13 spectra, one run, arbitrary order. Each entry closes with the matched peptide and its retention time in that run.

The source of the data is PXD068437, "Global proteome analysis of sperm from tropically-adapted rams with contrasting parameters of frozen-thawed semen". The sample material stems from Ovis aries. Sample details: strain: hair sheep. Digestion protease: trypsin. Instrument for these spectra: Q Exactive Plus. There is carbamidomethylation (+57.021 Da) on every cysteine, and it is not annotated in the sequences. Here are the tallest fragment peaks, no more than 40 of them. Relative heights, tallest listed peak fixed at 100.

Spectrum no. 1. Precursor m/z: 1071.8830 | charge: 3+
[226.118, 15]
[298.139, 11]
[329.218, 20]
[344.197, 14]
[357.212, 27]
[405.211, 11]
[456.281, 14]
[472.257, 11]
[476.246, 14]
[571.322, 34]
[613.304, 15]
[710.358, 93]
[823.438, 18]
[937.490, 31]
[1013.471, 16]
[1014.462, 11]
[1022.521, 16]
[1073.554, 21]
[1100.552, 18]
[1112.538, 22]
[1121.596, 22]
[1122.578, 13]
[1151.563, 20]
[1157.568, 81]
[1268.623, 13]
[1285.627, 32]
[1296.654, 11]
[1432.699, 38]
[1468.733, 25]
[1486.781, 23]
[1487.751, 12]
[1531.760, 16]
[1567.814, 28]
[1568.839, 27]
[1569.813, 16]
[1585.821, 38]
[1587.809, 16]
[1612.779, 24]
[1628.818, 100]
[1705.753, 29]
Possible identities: {"VSGLVVDTGHGVTYTVPVFQGYNLPHATER": "99%"}
Identified fragments: 226.12 -> b3-H2O, 329.22 -> a4, 344.20 -> int. PVF, 357.21 -> b4, 405.21 -> y3, 456.28 -> b5, 472.26 -> int. PVFQ, 476.25 -> y4, 613.30 -> y5, 710.36 -> y6, 823.44 -> y7, 937.49 -> y8, 1022.52 -> b11, 1100.55 -> y9, 1121.60 -> b12, 1157.57 -> y10, 1285.63 -> y11, 1432.70 -> y12, 1468.73 -> b15-H2O, 1531.76 -> y13, 1567.81 -> b16-H2O, 1585.82 -> b16, 1628.82 -> y14
Elution time: 73.2 minutes

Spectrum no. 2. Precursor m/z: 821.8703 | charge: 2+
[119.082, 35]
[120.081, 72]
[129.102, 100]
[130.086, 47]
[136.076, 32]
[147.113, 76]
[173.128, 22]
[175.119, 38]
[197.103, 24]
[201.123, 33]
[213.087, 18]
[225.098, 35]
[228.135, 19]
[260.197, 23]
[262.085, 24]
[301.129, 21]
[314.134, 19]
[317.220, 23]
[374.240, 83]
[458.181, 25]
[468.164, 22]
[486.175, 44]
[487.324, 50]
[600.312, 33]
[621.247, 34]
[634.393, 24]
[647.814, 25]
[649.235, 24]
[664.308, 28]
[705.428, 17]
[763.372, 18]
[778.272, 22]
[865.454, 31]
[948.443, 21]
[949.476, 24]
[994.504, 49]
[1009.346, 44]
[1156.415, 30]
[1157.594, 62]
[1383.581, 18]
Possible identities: {"TCSHYECAFLGGLK": "99%"}
Identified fragments: 120.08 -> F immonium, 129.10 -> y1-H2O, 130.09 -> y1-NH3, 136.08 -> Y immonium, 147.11 -> y1, 197.10 -> int. SH-CO, 225.10 -> int. SH, 228.14 -> int. LGG, 260.20 -> y2, 262.09 -> b2, 301.13 -> int. HY, 317.22 -> y3, 374.24 -> y4, 458.18 -> a4, 468.16 -> b4-H2O, 486.18 -> b4, 487.32 -> y5, 621.25 -> a5, 634.39 -> y6, 647.81 -> y11 2+, 649.24 -> b5, 705.43 -> y7, 778.27 -> b6, 865.45 -> y8, 994.50 -> y9, 1009.35 -> b8, 1156.42 -> b9
Elution time: 43.9 minutes

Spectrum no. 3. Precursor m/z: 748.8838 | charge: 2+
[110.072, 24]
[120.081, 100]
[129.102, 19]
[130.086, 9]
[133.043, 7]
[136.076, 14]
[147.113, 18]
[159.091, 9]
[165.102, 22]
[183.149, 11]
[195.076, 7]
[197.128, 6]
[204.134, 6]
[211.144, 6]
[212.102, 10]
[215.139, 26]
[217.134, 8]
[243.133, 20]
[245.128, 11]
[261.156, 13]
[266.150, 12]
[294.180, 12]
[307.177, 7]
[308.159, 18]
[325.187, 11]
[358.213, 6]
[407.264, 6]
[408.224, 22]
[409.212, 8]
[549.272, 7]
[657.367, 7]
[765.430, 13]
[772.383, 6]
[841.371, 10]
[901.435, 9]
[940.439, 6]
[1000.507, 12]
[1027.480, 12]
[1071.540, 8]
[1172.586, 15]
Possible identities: {"NPLTAVEDSYLFK": "99%"}
Identified fragments: 120.08 -> F immonium, 129.10 -> y1-H2O, 130.09 -> y1-NH3, 136.08 -> Y immonium, 147.11 -> y1, 183.15 -> int. PL-CO, 195.08 -> b2-NH3, 197.13 -> int. LT-H2O, 211.14 -> int. PL, 212.10 -> b2, 215.14 -> int. LT, 294.18 -> y2, 307.18 -> b3-H2O, 308.16 -> b3-NH3, 325.19 -> b3, 407.26 -> y3, 408.22 -> b4-H2O, 409.21 -> b4-NH3, 657.37 -> y5, 772.38 -> y6, 901.44 -> y7, 1000.51 -> y8, 1071.54 -> y9, 1172.59 -> y10
Elution time: 77.3 minutes

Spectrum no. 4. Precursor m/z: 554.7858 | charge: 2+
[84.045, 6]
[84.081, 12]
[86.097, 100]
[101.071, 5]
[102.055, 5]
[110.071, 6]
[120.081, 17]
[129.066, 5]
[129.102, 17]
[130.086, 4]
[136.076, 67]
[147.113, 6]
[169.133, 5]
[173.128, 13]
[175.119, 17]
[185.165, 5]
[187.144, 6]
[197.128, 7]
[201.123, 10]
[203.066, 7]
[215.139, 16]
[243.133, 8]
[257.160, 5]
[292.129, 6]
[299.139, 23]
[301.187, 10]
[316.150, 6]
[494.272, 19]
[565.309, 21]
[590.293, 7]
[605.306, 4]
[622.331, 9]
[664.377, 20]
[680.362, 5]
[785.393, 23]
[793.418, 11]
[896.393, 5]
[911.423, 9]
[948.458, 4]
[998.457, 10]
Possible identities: {"SDLEVAGYVR": "99%"}
Identified fragments: 84.05 -> E-H2O immonium, 86.10 -> L/I immonium, 101.07 -> int. AG-CO, 102.06 -> E immonium, 129.07 -> int. AG, 136.08 -> Y immonium, 175.12 -> y1, 203.07 -> b2, 215.14 -> int. LE-CO, 243.13 -> int. LE, 257.16 -> y2-NH3, 292.13 -> int. AGY, 316.15 -> b3, 494.27 -> y4, 565.31 -> y5, 664.38 -> y6, 793.42 -> y7
Elution time: 36.7 minutes

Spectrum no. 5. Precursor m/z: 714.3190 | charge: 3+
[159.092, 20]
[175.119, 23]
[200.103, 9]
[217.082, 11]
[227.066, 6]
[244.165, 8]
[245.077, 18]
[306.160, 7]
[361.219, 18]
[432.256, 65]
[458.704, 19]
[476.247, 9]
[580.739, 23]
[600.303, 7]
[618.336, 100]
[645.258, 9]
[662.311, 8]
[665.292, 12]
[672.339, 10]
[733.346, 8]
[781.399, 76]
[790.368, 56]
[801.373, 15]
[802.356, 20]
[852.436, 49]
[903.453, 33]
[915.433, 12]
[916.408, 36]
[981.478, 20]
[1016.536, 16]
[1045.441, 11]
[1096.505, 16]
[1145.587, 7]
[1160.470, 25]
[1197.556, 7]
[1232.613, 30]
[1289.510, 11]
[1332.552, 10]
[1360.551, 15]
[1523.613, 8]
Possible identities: {"KREEEEDEDEAYWASVR": "99%"}
Identified fragments: 159.09 -> W immonium, 175.12 -> y1, 217.08 -> int. ED-CO, 227.07 -> int. ED-H2O, 245.08 -> int. ED, 361.22 -> y3, 432.26 -> y4, 458.70 -> b7 2+, 580.74 -> b9 2+, 618.34 -> y5, 645.26 -> b10 2+, 781.40 -> y6, 801.37 -> b6, 852.44 -> y7, 916.41 -> b7, 981.48 -> y8, 1045.44 -> b8, 1096.51 -> y9, 1160.47 -> b9, 1289.51 -> b10, 1332.55 -> a11, 1360.55 -> b11, 1523.61 -> b12
Elution time: 35.2 minutes

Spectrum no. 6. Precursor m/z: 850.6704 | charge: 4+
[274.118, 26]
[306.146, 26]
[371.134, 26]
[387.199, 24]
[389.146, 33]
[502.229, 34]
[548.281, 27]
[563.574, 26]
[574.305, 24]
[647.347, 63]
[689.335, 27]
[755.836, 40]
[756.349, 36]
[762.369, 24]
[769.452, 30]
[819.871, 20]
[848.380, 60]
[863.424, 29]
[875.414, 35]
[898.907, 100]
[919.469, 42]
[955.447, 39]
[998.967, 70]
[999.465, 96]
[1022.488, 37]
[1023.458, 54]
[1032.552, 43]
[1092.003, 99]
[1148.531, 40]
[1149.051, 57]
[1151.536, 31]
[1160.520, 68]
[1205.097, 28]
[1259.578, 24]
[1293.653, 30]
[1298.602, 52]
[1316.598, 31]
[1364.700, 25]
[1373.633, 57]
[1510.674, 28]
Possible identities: {"ALFGTIDSWLIWSLTGGAHGGVHCTDVTNASR": "99%"}
Identified fragments: 274.12 -> int. SW, 306.15 -> int. FGT, 371.13 -> int. DSW-H2O, 387.20 -> int. SWL, 389.15 -> int. DSW, 502.23 -> int. IDSW, 548.28 -> y5, 647.35 -> y6, 755.84 -> y14 2+, 762.37 -> y7, 819.87 -> y16 2+, 848.38 -> y17 2+, 863.42 -> y8, 898.91 -> y18 2+, 955.45 -> y19 2+, 998.97 -> y20 2+, 999.47 -> y20 2+ isotope, 1023.46 -> y9, 1092.00 -> y21 2+, 1148.53 -> y22 2+, 1160.52 -> y10, 1205.10 -> y23 2+, 1259.58 -> y11, 1298.60 -> y12-H2O, 1316.60 -> y12, 1373.63 -> y13, 1510.67 -> y14
Elution time: 121.0 minutes

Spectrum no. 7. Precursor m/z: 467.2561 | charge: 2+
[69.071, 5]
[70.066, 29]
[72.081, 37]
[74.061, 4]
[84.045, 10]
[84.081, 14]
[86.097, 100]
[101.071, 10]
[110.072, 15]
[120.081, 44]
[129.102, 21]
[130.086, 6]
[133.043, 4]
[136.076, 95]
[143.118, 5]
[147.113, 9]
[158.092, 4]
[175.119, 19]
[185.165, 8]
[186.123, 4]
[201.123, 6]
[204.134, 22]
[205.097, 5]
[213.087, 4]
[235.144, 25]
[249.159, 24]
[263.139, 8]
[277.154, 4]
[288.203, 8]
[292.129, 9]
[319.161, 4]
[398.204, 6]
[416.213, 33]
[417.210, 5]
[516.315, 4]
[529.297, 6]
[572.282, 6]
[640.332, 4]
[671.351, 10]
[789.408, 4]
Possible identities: {"IYQLPDGK": "99%"}
Identified fragments: 70.07 -> P immonium, 84.05 -> Q-NH3 immonium, 84.08 -> K-NH3 immonium, 86.10 -> L/I immonium, 101.07 -> Q immonium, 129.10 -> y1-H2O, 130.09 -> y1-NH3, 136.08 -> Y immonium, 147.11 -> y1, 186.12 -> y2-H2O, 204.13 -> y2, 213.09 -> int. PD, 249.16 -> a2, 277.15 -> b2, 292.13 -> int. YQ, 319.16 -> y3, 398.20 -> y4-H2O, 416.21 -> y4, 529.30 -> y5, 640.33 -> y6-NH3
Elution time: 32.3 minutes

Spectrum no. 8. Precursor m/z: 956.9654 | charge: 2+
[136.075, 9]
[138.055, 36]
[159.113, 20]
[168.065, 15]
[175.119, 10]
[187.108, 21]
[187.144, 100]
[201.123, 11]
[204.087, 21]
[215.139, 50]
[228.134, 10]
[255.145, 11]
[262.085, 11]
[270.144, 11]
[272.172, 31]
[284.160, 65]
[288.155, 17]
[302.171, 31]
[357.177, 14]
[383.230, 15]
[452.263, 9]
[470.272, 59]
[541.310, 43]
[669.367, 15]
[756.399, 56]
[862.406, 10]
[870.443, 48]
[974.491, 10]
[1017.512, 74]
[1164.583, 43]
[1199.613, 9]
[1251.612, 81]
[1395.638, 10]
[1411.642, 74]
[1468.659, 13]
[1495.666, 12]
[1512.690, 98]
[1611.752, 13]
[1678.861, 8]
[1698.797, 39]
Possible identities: {"TISVTCSFFNSQAPTPR": "99%"}
Identified fragments: 159.11 -> int. SV-CO, 175.12 -> y1, 187.11 -> int. SV, 187.14 -> a2, 201.12 -> int. IS, 215.14 -> b2, 255.15 -> y2-NH3, 262.09 -> int. TC, 270.14 -> int. APT, 272.17 -> y2, 284.16 -> b3-H2O, 288.16 -> int. SVT, 302.17 -> b3, 383.23 -> b4-H2O, 452.26 -> y4-H2O, 470.27 -> y4, 541.31 -> y5, 669.37 -> y6, 756.40 -> y7, 870.44 -> y8, 1017.51 -> y9, 1164.58 -> y10, 1251.61 -> y11, 1411.64 -> y12, 1495.67 -> y13-NH3, 1512.69 -> y13, 1611.75 -> y14, 1698.80 -> y15
Elution time: 56.6 minutes

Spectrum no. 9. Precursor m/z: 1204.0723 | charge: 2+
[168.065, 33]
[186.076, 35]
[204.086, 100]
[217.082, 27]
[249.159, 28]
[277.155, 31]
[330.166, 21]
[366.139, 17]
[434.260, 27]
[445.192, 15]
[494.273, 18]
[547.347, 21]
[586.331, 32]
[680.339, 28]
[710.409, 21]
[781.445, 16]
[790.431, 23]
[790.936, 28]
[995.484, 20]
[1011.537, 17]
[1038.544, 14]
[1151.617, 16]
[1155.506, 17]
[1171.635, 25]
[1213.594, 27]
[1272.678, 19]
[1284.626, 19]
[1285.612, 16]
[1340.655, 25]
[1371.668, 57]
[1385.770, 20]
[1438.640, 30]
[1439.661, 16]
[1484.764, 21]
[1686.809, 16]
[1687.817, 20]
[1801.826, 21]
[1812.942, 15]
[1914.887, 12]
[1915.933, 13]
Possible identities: {"YLSELDSDISASDTEAYLSSLK": "99%"}
Identified fragments: 249.16 -> a2, 277.16 -> b2, 330.17 -> int. LSE, 434.26 -> y4, 445.19 -> int. SELD, 547.35 -> y5, 710.41 -> y6, 781.45 -> y7, 1011.54 -> y9, 1213.59 -> y11, 1284.63 -> y12, 1371.67 -> y13, 1484.76 -> y14, 1686.81 -> y16, 1687.82 -> y16 isotope, 1801.83 -> y17
Elution time: 82.9 minutes

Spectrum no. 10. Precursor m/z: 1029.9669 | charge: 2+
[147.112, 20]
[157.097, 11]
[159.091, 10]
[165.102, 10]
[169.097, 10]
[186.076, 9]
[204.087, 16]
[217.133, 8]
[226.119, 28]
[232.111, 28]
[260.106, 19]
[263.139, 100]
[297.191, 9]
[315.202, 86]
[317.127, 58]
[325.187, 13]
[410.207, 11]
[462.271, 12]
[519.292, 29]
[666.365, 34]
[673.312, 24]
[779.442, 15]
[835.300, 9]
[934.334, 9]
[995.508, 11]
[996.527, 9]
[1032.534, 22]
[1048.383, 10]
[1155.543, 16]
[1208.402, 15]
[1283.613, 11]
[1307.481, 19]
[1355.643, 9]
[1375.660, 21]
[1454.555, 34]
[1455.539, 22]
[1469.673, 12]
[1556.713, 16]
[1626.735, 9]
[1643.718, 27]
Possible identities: {"GVCVSSDAQCSEIFGFPAK": "99%"}
Identified fragments: 147.11 -> y1, 157.10 -> b2, 169.10 -> int. PA, 232.11 -> int. VC-CO, 260.11 -> int. VC, 297.19 -> y3-H2O, 315.20 -> y3, 317.13 -> b3, 462.27 -> y4, 519.29 -> y5, 666.37 -> y6, 779.44 -> y7, 995.51 -> y9, 1155.54 -> y10, 1283.61 -> y11, 1469.67 -> y13, 1556.71 -> y14, 1626.74 -> y15-NH3, 1643.72 -> y15
Elution time: 62.0 minutes

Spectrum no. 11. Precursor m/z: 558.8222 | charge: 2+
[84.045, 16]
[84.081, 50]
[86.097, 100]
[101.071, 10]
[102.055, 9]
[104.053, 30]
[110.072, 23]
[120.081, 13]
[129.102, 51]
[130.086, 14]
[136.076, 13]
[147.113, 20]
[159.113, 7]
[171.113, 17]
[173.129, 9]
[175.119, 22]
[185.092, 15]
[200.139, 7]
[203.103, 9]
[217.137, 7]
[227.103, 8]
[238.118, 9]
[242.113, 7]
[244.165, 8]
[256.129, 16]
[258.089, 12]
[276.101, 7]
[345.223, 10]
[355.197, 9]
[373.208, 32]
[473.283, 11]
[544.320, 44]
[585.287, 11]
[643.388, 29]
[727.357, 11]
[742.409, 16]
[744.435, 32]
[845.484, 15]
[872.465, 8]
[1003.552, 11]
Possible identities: {"LGTTTVAQGIR": "99%"}
Identified fragments: 84.05 -> Q-NH3 immonium, 86.10 -> L/I immonium, 101.07 -> Q immonium, 171.11 -> b2, 175.12 -> y1, 185.09 -> int. TT-H2O, 203.10 -> int. TT, 244.17 -> a3, 345.22 -> y3, 355.20 -> b4-H2O, 373.21 -> b4, 473.28 -> y4, 544.32 -> y5, 643.39 -> y6, 744.44 -> y7, 845.48 -> y8, 1003.55 -> y10
Elution time: 30.7 minutes

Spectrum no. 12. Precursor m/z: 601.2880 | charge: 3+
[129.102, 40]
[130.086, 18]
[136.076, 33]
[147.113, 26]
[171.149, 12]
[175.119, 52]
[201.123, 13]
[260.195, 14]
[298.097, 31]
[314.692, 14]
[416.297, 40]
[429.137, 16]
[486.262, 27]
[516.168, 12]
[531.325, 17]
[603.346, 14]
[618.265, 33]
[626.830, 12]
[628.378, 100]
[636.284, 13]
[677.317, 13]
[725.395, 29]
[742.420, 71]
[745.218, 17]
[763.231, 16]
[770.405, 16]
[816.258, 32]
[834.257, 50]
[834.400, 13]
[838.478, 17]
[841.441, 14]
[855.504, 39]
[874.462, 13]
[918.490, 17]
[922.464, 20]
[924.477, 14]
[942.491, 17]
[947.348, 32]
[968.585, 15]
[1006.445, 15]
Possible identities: {"CHMSCSALLNPDLKR": "99%"}
Identified fragments: 175.12 -> y1, 298.10 -> b2, 314.69 -> y5 2+, 416.30 -> y3, 429.14 -> b3, 516.17 -> b4, 531.33 -> y4, 628.38 -> y5, 725.40 -> y6-NH3, 742.42 -> y6, 745.22 -> b6-H2O, 763.23 -> b6, 816.26 -> b7-H2O, 838.48 -> y7-NH3, 855.50 -> y7, 947.35 -> b8, 968.59 -> y8
Elution time: 33.0 minutes

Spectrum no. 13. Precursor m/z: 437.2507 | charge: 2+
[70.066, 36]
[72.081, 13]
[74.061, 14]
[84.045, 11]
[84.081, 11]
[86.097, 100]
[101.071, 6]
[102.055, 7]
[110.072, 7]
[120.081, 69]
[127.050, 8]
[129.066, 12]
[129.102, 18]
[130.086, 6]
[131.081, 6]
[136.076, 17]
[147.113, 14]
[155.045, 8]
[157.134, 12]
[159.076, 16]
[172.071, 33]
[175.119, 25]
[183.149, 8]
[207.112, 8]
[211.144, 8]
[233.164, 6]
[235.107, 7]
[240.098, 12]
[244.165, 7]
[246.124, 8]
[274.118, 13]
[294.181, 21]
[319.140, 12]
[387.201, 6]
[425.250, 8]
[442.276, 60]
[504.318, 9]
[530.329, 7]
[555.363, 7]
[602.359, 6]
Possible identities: {"GNFIPGLR": "99%"}
Identified fragments: 70.07 -> P immonium, 86.10 -> L/I immonium, 120.08 -> F immonium, 155.05 -> b2-NH3, 172.07 -> b2, 175.12 -> y1, 183.15 -> int. IP-CO, 211.14 -> int. IP, 319.14 -> b3, 425.25 -> y4-NH3, 442.28 -> y4, 555.36 -> y5
Elution time: 40.5 minutes